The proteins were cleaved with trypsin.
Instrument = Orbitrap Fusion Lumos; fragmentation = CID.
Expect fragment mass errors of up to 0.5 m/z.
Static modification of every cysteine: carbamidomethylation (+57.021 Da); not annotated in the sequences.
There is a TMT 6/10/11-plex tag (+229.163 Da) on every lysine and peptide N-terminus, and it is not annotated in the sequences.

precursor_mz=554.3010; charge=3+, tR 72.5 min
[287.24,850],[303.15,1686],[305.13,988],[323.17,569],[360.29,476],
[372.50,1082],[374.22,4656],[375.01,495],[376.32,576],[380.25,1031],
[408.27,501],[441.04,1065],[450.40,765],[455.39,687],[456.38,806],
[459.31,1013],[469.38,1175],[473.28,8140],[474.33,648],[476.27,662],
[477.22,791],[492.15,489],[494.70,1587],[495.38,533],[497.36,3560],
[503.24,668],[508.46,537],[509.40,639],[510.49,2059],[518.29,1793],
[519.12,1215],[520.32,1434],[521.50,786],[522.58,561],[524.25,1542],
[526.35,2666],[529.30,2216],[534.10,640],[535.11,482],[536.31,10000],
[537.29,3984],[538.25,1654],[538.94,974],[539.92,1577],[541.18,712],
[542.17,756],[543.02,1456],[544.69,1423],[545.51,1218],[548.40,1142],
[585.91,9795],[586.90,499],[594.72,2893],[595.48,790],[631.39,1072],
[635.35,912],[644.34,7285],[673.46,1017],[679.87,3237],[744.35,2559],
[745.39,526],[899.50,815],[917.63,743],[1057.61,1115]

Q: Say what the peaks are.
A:
y2+ +QR 303.15
y3+ +A 374.22
y4+ +V 473.28
y6+ +SL 673.46
y8++ +DE 459.31
b2+ +CQ 518.29
b3+ +L 631.39
b6++ +LDE 494.70
b8++ +SL 594.72
b9++ +V 644.34
b10++ +A 679.87
b7-H2O++ 529.30
b8-H2O++ 585.91
b9-H2O++ 635.35
b4+ or b11++ 744.35
precursor-H2O+++ 548.40
y4+ isotope 474.33

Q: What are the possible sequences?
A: CQLLDESLVAQR - 99%